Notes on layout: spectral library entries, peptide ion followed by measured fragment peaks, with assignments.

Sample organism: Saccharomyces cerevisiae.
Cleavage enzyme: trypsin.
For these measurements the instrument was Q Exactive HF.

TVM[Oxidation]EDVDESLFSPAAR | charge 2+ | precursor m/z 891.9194
{128.107, 36}
{129.102, 68}
{136.076, 32}
{166.086, 49}
{173.128, 555} <a2>
{175.119, 277} <y1>
{183.113, 35} <b2-H2O>
{185.055, 38}
{185.091, 65} <internal SP>
{201.123, 265} <b2>
{213.087, 45}
{229.130, 30} <y2-NH3>
{240.135, 36} <internal PAA>
{245.075, 42} <internal ED>
{246.156, 64} <y2>
{247.111, 58} <internal VM[Oxidation]>
{249.090, 118} <internal M[Oxidation]E-CO>
{259.074, 144} <internal M[Oxidation]E-H2O>
{266.150, 36}
{275.105, 91}
{277.085, 468} <internal M[Oxidation]E>
{284.160, 70} <b3-CH4SO>
{300.083, 31}
{317.192, 42} <y3>
{328.112, 100}
{330.147, 37} <b3-H2O>
{348.157, 237} <b3>
{354.135, 39}
{374.101, 51} <internal M[Oxidation]ED-H2O>
{392.111, 571} <internal M[Oxidation]ED>
{397.219, 165} <y4-NH3>
{414.246, 672} <y4>
{427.181, 70}
{459.181, 31}
{463.185, 93}
{477.202, 55} <b4>
{484.254, 64} <y5-NH3>
{491.180, 144} <internal VM[Oxidation]ED>
{501.277, 685} <y5>
{510.219, 31}
{528.231, 50} <b5-CH4SO>
{542.207, 34}
{574.216, 85} <b5-H2O>
{592.227, 120} <b5>
{606.206, 91}
{648.345, 517} <y6>
{673.287, 42} <b6-H2O>
{691.298, 37} <b6>
{761.430, 279} <y7>
{848.460, 559} <y8>
{913.546, 30}
{959.492, 105} <y9-H2O>
{977.504, 506} <y9>
{1074.526, 57} <y10-H2O>
{1092.530, 999} <y10>
{1191.598, 406} <y11>
{1288.609, 33} <y12-H2O>
{1306.627, 394} <y12>
{1417.663, 95} <y13-H2O>
{1418.648, 53} <y13-NH3>
{1435.668, 391} <y13>
{1445.651, 35}
{1518.701, 149} <y14-CH4SO>
{1582.706, 46} <y14>
Estimated confidence: 0.90